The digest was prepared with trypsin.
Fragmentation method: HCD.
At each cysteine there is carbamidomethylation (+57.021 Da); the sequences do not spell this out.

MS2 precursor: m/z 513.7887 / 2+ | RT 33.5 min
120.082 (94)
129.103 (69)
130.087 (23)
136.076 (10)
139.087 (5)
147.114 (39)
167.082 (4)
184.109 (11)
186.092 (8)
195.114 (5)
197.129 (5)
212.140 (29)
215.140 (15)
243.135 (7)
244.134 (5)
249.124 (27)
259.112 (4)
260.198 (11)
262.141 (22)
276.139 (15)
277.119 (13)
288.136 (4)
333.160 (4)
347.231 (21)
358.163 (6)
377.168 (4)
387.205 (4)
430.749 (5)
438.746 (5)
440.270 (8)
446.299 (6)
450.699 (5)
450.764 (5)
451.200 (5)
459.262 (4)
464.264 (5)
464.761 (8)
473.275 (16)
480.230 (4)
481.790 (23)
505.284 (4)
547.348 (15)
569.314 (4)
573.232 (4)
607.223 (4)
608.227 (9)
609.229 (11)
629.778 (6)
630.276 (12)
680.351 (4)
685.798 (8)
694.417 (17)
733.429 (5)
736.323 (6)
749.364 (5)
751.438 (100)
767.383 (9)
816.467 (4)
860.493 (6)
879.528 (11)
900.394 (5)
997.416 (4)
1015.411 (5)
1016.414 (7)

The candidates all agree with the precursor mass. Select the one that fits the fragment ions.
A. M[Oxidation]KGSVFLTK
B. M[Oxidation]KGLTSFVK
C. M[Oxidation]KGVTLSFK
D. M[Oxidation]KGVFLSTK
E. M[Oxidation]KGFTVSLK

Answer: E
b and y ion matches: 7 for A, 7 for B, 7 for C, 7 for D and 14 for E.

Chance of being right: 99%
Matched peaks:
120.082,F immonium
129.103,y1-H2O+
130.087,y1-NH3+
147.114,y1+
212.140,b2-CH4SO+
215.140,y4-NH3++
249.124,int(FT)
259.112,b2-NH3+
260.198,y2+
276.139,b2+
333.160,b3+
347.231,y3+
440.270,y8++
446.299,y4+
480.230,b4+
481.790,prec-CH4SO++
547.348,y5+
680.351,b6+
694.417,y6+
733.429,y7-H2O+
749.364,b7-H2O+
751.438,y7+
767.383,b7+
816.467,b8-CH4SO+
879.528,y8+